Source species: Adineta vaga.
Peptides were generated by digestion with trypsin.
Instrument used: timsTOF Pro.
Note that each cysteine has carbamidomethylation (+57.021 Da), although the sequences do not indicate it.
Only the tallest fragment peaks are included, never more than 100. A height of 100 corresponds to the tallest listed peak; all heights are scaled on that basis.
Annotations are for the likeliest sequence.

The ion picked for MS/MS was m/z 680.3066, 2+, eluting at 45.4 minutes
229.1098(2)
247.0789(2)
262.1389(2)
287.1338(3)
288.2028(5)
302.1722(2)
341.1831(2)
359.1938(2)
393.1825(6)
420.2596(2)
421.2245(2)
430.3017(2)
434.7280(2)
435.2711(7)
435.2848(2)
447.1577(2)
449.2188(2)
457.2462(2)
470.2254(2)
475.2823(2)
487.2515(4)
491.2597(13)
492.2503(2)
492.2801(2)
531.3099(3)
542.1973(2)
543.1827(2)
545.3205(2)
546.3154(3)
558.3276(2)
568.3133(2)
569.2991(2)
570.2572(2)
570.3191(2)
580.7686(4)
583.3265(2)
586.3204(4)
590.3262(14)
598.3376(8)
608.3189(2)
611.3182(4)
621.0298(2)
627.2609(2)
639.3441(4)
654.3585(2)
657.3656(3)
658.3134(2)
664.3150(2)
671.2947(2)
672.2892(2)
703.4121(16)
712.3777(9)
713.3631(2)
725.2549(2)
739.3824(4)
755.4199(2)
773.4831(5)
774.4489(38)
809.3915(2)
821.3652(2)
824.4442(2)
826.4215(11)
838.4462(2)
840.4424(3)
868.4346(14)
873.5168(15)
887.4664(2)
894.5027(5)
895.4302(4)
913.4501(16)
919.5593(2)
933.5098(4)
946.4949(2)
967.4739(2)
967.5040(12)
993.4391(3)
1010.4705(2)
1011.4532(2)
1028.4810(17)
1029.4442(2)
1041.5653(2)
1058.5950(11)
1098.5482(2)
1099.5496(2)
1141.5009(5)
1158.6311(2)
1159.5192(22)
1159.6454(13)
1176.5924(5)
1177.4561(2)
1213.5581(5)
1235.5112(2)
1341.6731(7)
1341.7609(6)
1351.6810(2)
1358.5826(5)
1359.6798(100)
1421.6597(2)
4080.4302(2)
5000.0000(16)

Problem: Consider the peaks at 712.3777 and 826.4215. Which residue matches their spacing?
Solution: Spacing 114.0438 -> asparagine (N), residue mass 114.0429.

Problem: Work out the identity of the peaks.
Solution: 288.2028 = y2 | 435.2711 = y3 | 447.1577 = b4 | 598.3376 = y4 | 671.2947 = precursor-H2O++ | 712.3777 = y5 | 809.3915 = y6-NH3 | 826.4215 = y6 | 913.4501 = y7 | 1010.4705 = y8-H2O | 1011.4532 = y8-NH3 | 1028.4810 = y8 | 1141.5009 = y9-H2O | 1159.5192 = y9

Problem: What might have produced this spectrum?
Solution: AEMDSNNYFLR (0.99)